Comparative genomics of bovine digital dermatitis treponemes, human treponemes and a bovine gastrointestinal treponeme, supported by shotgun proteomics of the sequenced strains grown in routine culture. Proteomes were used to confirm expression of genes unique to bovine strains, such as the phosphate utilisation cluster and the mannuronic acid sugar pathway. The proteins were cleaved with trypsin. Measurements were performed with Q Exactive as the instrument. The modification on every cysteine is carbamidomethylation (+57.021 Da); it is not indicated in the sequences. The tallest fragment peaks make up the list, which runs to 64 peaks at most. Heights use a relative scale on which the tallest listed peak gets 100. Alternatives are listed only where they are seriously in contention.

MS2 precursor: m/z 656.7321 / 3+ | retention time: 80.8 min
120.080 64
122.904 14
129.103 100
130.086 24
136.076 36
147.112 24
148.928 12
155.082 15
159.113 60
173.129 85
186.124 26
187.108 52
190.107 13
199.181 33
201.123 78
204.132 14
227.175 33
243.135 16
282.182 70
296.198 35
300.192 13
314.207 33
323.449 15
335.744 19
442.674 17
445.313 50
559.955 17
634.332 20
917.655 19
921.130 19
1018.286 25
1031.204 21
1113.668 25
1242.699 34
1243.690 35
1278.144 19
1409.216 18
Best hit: VSLLSLIEANQELLLGKK (good, 90%)
Formula: C89H158N22O27; Matched intensity: 43%; Cleavages seen: 6 of 17; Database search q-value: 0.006; Source protein: mannose-6-phosphate isomerase (manA, A0AAE6M811); Position in protein: 58-75; Measured neutral mass: 1967.174 Da
Annotation:
  129.10 y1-H2O+
  130.09 y1-NH3+
  147.11 y1+
  159.11 a2+
  187.11 b2+
  282.18 b3-H2O+
  296.20 internal-SLL-H2O
  300.19 b3+
  314.21 internal-SLL
  445.31 y4+
  1113.67 y10+
  1242.70 y11+